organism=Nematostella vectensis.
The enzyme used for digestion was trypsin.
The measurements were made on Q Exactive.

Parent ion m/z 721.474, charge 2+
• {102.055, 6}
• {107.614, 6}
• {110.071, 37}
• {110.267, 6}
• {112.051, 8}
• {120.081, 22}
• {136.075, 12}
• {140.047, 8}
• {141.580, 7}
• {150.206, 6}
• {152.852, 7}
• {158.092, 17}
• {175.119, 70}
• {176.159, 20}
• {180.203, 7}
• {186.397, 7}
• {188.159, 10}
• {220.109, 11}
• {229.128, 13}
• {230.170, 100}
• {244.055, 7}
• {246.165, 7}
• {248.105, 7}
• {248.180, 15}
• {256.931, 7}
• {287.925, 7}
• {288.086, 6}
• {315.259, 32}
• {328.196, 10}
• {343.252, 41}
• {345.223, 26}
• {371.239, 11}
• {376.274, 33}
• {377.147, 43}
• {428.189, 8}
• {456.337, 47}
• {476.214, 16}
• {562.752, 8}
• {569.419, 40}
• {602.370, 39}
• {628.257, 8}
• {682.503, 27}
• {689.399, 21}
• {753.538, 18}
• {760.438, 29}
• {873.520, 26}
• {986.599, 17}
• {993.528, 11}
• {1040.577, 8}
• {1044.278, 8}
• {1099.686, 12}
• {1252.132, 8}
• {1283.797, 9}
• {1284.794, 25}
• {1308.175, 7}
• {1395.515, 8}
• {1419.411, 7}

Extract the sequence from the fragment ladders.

Precursor m/z 721.474, charge 2+, neutral mass 1440.933 Da.

In the y series, reading runs from the C-terminus and begins at water plus a proton (19.018):
y1 376.274: +357.256 = K(+229.16)
y3 602.370: +226.096 = a gap that may be E + P (this step gives no order)
y4 689.399: +87.029 = S
y5 760.438: +71.039 = A
y6 873.520: +113.082 = L/I
y7 986.599: +113.079 = L/I
y8 1099.686: +113.087 = L/I
From the final y ion to the whole peptide (MH+): 342.25 = L/I with the terminal +229.16

b ladder (N-terminus first), start = proton (1.007):
b1 343.252: +342.245 = L/I with the terminal +229.16
b2 456.337: +113.085 = L/I
b3 569.419: +113.082 = L/I
b4 682.503: +113.084 = L/I
b5 753.538: +71.035 = A

Putting the steps together: [+229.1629]-LLLLAS{226.096}K[+229.1629]. This is not a full sequence. L is written for L/I.

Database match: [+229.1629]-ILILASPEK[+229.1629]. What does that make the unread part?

226.096 Da is PE, whose residues add up to 226.095.
The whole peptide comes to 1440.932 Da, against 1440.933 measured.

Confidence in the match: 0.99
Fragment annotation:
immonium E: 102.055
intact tag: 230.170
a1: 315.259
b1: 343.252
y1: 376.274
b2: 456.337
b3: 569.419
y3: 602.370
b4: 682.503
y4: 689.399
b5: 753.538
y5: 760.438
y6: 873.520
y7: 986.599
y8: 1099.686